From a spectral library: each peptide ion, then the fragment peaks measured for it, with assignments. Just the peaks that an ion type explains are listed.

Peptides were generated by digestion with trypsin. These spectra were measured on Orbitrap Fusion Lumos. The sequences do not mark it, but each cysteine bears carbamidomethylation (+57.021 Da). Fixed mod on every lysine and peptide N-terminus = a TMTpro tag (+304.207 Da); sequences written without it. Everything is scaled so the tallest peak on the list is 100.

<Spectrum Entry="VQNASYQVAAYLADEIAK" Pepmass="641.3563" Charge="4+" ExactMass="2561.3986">
<mz_array>136.08 245.08 292.13 305.21 306.14 379.16 404.28 419.23 429.20 451.32 522.36 532.34 635.44 646.38 717.42 786.44 804.45 879.51 949.50 967.52 1095.57 1096.57 1336.72</mz_array>
<intensity_array>31 5 10 7 5 4 22 3 4 55 100 19 13 16 18 23 38 6 4 10 6 7 3</intensity_array>
<label>"Imm-Y" "internal DE" "internal YQ" "intact tag" "internal AAY" "internal SYQ" "b1" "internal AAYL" "internal LADE" "y1" "y2" "b2" "y3" "b3" "b4" "b5-H2O" "b5" "y5" "b6-H2O" "b6" "b7" "b7 13C" "b10"</label>
</Spectrum>
Match probability: 0.99